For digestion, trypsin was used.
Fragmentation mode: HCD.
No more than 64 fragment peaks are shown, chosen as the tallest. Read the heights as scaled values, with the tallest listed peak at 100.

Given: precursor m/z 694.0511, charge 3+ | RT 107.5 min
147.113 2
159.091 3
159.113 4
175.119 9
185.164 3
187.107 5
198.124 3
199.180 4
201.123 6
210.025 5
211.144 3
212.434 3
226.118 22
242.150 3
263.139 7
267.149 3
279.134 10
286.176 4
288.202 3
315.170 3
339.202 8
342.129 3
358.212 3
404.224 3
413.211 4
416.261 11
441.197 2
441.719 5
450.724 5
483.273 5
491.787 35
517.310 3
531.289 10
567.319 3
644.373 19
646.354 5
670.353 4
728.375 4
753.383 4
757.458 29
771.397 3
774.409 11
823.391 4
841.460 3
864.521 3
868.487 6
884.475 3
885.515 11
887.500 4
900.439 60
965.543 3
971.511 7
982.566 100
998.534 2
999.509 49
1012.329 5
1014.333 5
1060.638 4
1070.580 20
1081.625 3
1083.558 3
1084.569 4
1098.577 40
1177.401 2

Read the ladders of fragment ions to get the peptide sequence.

Neutral mass 2079.131 Da (precursor m/z 694.0511, 3+).

y ladder from the C-terminus, baseline water + proton = 19.018:
y1 175.119: +156.101 = R
y2 288.202: +113.083 = L/I
y3 416.261: +128.059 = Q
y4 531.289: +115.028 = D
y5 644.373: +113.084 = L/I
y6 757.458: +113.085 = L/I
y7 885.515: +128.057 = Q
y8 982.566: +97.051 = P
y9 1081.625: +99.059 = V
Between the last y ion and the whole peptide (MH+): 998.51 = a gap of unknown composition

b series from the N-terminal end, starting value H+ (1.007):
b(n) 670.353: +669.346 = a gap of unknown composition
b(n) 771.397: +101.044 = T
b(n) 900.439: +129.042 = E
b(n) 999.509: +99.070 = V
b(n) 1098.577: +99.068 = V

So far the sequence reads {669.346}TEVVPQLLDQLR, with masses in place of the unread parts. Any L could be I.

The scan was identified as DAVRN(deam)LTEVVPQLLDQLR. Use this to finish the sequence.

The gap of 669.346 is DAVRN(deam)L, calculated 669.345.
Peptide mass: 2079.132 Da (calculated).

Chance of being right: 0.99
Labelled peaks: 175.12 = y1, 198.12 = PQ-CO internal, 226.12 = PQ internal, 242.15 = QL internal, 279.13 = b5²⁺, 288.20 = y2, 339.20 = PQL internal, 416.26 = y3, 441.72 = b8-H2O²⁺, 450.72 = b8²⁺, 483.27 = y8-NH3²⁺, 491.79 = y8²⁺, 531.29 = y4, 644.37 = y5, 670.35 = b6, 753.38 = b7-H2O, 757.46 = y6, 771.40 = b7, 868.49 = y7-NH3, 885.52 = y7, 900.44 = b8, 965.54 = y8-NH3, 971.51 = a9, 982.57 = y8, 999.51 = b9, 1070.58 = a10, 1081.63 = y9, 1098.58 = b10